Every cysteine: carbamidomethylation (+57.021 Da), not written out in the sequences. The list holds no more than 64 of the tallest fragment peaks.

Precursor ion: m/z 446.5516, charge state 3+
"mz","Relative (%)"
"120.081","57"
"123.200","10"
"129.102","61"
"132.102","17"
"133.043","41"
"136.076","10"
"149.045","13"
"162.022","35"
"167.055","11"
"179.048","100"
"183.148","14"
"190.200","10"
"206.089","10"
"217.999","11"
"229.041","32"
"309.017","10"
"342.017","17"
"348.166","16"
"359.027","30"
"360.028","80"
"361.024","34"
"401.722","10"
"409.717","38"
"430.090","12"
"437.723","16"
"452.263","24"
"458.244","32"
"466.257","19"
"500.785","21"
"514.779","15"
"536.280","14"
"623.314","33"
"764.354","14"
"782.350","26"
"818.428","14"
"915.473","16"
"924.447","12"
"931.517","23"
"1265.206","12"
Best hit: KSARNFNLPMC
Estimated confidence: 90%
Other contenders: none
Calculated monoisotopic mass: 1336.6380 Da | Precursor mass error: -3.8 ppm | Matched intensity: 32% | Backbone bonds with an ion: 4 of 10 | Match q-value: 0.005 | Species: Homo sapiens
Identified fragments:
* 179.048 = y1
* 818.428 = b7
* 409.717 = b7²⁺
* 931.517 = b8
* 466.257 = b8²⁺
* 514.779 = b9²⁺
* 120.081 = imm. F
* 133.043 = imm. C(cam)

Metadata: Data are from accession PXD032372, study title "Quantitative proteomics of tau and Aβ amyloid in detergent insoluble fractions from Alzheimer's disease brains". In terms of species, the sample is from Homo sapiens. The sample: material: frontal cortex; clinical group: Alzheimer's disease. The sample was digested using Lys-N. Note that the data were acquired on Orbitrap Eclipse with HCD fragmentation.